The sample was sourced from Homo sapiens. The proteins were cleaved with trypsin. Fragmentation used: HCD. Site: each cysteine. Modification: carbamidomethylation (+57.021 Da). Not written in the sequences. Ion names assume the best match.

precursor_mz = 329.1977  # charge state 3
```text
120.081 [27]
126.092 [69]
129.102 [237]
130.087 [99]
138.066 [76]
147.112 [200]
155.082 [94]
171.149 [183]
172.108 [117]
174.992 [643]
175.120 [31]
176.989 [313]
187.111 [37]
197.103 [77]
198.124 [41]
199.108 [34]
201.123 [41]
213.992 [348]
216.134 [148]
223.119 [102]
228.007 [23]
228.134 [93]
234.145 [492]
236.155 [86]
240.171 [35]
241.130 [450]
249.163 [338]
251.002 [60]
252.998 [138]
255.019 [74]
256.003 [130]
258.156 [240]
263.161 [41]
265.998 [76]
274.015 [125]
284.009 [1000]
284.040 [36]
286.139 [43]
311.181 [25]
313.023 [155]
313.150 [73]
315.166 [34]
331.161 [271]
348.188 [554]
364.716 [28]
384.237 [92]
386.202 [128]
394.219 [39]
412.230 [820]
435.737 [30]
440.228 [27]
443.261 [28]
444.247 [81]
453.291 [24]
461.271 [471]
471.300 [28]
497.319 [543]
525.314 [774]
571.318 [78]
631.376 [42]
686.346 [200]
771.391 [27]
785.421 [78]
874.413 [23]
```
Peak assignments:
y1-18: 129.102
y1-17: 130.087
y1: 147.112
int. PG: 155.082
y2-18: 216.134
int. LN: 228.134
y2: 234.145
b2-17: 241.130
b2: 258.156
b5^2+: 263.161
int. RPG: 311.181
int. LNS: 315.166
y3-17: 331.161
y3: 348.188
y7^2+: 364.716
a4: 384.237
b4-18: 394.219
b4: 412.230
y4-18: 443.261
y4-17: 444.247
y4: 461.271
a5: 497.319
b5: 525.314
y6: 631.376
Potential peptides:
1. TRPGLLNSK (confidence 99%)
Modified residues: none
Elemental formula: C42H76N14O13
Share of listed intensity explained: 53%
Bonds covered: 7 of 8
Protein: Lon protease homolog 2, peroxisomal (LONP2, Q86WA8)
Species: Homo sapiens
Neutral mass: 984.571 Da